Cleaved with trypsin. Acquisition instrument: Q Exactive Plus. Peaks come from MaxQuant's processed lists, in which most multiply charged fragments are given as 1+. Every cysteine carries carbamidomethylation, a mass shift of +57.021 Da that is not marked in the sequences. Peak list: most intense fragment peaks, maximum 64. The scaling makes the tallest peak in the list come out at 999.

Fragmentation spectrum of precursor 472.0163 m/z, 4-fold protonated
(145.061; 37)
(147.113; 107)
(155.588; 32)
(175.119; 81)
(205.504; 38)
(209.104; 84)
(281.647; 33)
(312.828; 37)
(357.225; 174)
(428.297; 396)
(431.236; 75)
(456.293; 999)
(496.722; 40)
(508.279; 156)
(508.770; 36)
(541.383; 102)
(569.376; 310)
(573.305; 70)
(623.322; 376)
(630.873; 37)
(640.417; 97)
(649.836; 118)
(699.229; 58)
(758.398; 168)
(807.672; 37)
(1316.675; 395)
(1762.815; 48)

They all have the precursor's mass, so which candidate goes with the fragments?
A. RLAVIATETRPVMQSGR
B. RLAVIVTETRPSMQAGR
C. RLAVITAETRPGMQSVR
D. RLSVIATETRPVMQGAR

Option D, RLSVIATETRPVMQGAR. Matched b and y ions: 1 for A, 3 for B, 1 for C and 10 for D.

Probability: 99%
Annotation: y1 at 175.12 | b3 at 357.23 | a4 at 428.30 | y4 at 431.24 | b4 at 456.29 | y9^2+ at 508.28 | a5 at 541.38 | b5 at 569.38 | y11^2+ at 623.32 | b6 at 640.42 | y12-H2O^2+ at 649.84 | y7 at 758.40 | y12 at 1316.68